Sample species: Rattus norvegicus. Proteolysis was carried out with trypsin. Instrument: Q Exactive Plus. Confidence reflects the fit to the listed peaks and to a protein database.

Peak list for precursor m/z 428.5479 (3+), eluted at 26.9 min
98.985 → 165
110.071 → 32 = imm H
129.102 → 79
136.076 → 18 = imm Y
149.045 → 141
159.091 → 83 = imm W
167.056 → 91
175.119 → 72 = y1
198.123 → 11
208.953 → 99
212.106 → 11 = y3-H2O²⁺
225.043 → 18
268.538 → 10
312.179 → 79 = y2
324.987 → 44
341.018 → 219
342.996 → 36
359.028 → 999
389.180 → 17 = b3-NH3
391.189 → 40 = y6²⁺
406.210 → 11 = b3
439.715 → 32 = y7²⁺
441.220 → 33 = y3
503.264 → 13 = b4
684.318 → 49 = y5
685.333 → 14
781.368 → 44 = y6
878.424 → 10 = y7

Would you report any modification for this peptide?
No.

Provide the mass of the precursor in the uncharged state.
Taking the proton mass 1.00728 off the m/z and then multiplying by 3 gives 1282.622 Da.

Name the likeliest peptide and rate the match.
KYNPPGWEHR (prob. 0.99)

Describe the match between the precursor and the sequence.
The m/z should be 428.5475 in theory, so the error is +0.9 ppm.

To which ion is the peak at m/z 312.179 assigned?
Identity of m/z 312.179: y2 - the last 2 residues (HR), charge 1+.

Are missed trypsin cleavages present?
1, namely after K1.